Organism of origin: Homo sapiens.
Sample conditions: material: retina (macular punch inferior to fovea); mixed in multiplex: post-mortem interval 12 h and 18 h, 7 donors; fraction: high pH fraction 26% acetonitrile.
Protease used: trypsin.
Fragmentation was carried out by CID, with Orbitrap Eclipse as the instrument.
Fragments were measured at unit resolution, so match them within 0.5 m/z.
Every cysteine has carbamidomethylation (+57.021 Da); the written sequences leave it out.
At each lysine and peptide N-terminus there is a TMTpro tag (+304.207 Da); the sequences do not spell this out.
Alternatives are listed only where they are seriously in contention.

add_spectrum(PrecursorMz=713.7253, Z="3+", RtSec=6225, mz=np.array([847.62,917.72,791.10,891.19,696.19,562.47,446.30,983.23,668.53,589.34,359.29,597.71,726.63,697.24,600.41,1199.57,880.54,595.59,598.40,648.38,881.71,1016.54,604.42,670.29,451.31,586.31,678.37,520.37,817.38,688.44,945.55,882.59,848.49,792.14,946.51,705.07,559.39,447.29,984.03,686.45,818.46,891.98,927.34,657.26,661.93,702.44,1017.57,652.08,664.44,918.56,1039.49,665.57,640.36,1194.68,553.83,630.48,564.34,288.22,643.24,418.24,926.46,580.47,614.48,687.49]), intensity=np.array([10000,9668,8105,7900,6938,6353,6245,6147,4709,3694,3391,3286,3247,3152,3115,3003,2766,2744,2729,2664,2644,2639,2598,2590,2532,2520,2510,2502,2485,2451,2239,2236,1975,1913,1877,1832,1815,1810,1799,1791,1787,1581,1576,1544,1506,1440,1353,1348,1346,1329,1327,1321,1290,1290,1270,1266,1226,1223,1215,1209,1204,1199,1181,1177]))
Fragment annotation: 288.22 (y(2)), 359.29 (y(3)), 446.30 (y(4)), 559.39 (y(5)), 688.44 (y(6)), 817.38 (y(7)), 945.55 (y(8)), 1016.54 (y(9)), 630.48 (y(11)++), 418.24 (b(1)), 604.42 (b(3)), 880.54 (b(5)), 562.47 (b(7)++), 1194.68 (b(8)), 597.71 (b(8)++), 661.93 (b(9)++), 726.63 (b(10)++), 791.10 (b(11)++), 847.62 (b(12)++), 891.19 (b(13)++), 926.46 (b(14)++), 983.23 (b(15)++), 917.72 (b(14)-H2O++), 447.29 (y(4) M+1), 1017.57 (y(9) M+1)
Possible sequences:
1) LSVLYNEAQEELSALR (prob. 0.99)
Monoisotopic mass: 2138.1544 Da | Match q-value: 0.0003 | Species: Homo sapiens | Observed mass: 2138.154 Da | Residues whose order the peaks leave open: S2-V3, L4-Y5, N6-E7